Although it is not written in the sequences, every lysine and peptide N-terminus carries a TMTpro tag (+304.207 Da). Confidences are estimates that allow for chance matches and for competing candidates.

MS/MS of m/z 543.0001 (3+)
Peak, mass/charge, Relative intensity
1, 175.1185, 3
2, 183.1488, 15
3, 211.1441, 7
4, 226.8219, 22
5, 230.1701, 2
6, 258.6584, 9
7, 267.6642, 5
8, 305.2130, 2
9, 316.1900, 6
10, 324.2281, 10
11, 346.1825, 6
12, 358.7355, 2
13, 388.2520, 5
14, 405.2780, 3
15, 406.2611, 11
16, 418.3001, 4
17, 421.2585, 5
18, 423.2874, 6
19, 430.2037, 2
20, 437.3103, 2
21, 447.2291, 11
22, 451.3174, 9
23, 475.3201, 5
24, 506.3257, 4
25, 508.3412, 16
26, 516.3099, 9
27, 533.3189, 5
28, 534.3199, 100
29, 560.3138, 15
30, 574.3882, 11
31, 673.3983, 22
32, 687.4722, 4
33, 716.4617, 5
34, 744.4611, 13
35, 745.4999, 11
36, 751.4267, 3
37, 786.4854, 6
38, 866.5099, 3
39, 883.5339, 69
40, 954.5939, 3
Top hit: TQPLPILITGGGR (prob. 99%)
Modifications: only the fixed ones | Calculated mass: 1625.9789 Da | Mass error: -0.3 ppm | Share of listed intensity explained: 70% | Cleavages seen: 9 of 12 | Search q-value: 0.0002 | Precursor neutral mass: 1625.978 Da | Order taken from the database: P3-L4
Fragment annotation:
| m/z | ion |
|---|---|
| 175.12 | y1 +R |
| 346.18 | y4 +GGG |
| 447.23 | y5 +T |
| 560.31 | y6 +I |
| 673.40 | y7 +L |
| 786.49 | y8 +I |
| 883.53 | y9 +P |
| 406.26 | b1 +T |
| 534.32 | b2 +Q |
| 744.46 | b4 +PL |
| 954.59 | b6 +PI |
| 430.20 | y5-NH3 |
| 866.51 | y9-NH3 |
| 516.31 | b2-H2O |
| 506.33 | a2 |
| 716.46 | a4 |
| 183.15 | PL-CO internal |
| 211.14 | PL internal |
| 324.23 | LPI internal |
| 437.31 | LPIL internal |
| 305.21 | cleaved tag |

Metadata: The proteins had been digested by trypsin. Spectra from Orbitrap Fusion Lumos.